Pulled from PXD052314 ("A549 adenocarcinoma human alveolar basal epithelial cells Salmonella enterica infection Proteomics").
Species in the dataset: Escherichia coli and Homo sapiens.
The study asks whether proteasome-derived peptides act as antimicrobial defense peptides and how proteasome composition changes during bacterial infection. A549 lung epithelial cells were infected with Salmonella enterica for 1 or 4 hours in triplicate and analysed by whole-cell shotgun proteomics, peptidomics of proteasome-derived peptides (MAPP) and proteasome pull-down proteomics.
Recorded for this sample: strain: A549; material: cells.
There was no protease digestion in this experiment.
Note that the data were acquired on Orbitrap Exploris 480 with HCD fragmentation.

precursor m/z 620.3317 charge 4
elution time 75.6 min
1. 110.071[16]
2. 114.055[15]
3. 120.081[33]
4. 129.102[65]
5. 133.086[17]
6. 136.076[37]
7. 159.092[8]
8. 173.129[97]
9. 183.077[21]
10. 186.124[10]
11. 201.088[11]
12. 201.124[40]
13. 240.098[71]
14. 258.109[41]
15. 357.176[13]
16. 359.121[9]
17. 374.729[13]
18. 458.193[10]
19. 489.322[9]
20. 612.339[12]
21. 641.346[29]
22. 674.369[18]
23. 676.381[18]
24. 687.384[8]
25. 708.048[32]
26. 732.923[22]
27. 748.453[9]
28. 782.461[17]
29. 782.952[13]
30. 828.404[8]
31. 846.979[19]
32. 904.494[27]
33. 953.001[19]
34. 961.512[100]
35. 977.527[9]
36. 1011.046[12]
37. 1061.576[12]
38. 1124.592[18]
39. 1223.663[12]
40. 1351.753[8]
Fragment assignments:
  114.055 b1+
  120.081 F immonium
  173.129 internal VT-CO
  183.077 b2-H2O+
  201.088 b2+
  201.124 internal VT
  240.098 b3-H2O+
  258.109 b3+
  357.176 b4+
  359.121 internal NDE
  374.729 y6++
  458.193 internal VNDE
  489.322 y4+
  612.339 y10++
  641.346 y16+++
  674.369 y17+++
  676.381 y11++
  708.048 y18+++
  732.923 y12++
  748.453 y6+
  782.461 y13++
  846.979 y14++
  904.494 y15++
  953.001 y16-NH3++
  961.512 y16++
  977.527 y8+
  1011.046 y17++
  1061.576 y18++
  1124.592 y9+
  1223.663 y10+
  1351.753 y11+
ID: (ac)-ASGVTVNDEVIKVFNDMKVRKS, probability 0.99
Chemical formula: C107H180N30O35S
Calculated monoisotopic mass: 2477.2948 Da
Precursor error: +1.2 ppm
Matched intensity: 81%
Bond coverage: 16 of 21
From protein: Cofilin-2 (CFL2, Q9Y281)
Protein's organism: Homo sapiens
Precursor neutral mass: 2477.298 Da
Order not fixed by the main ion series: N15-D16, M17-K18, V19-S22